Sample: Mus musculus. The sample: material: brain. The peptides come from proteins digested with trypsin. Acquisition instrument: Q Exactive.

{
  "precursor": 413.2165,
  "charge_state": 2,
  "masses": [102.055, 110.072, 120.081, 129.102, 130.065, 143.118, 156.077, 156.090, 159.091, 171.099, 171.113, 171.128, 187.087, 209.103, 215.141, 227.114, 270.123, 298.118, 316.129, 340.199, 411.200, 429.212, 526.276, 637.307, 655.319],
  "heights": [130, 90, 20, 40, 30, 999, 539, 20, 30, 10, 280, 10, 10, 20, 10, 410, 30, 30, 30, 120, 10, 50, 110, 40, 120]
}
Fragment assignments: y1 at 156.077, y2 at 227.114, y3 at 340.199, y4 at 526.276, y5 at 655.319, b2 at 171.113, y2-18 at 209.103, y5-18 at 637.307, a2 at 143.118, EW-18 internal at 298.118, EW internal at 316.129, LEW-18 internal at 411.200, LEW internal at 429.212, imm(E) at 102.055, imm(H) at 110.072, imm(W) at 159.091
ID: GLEWLAH (confidence 0.99)
Cleavages seen: 5 of 6
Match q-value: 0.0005
Observed mass: 824.418 Da
Termini: one end was not made by the enzyme
Order taken from the database: G1-L2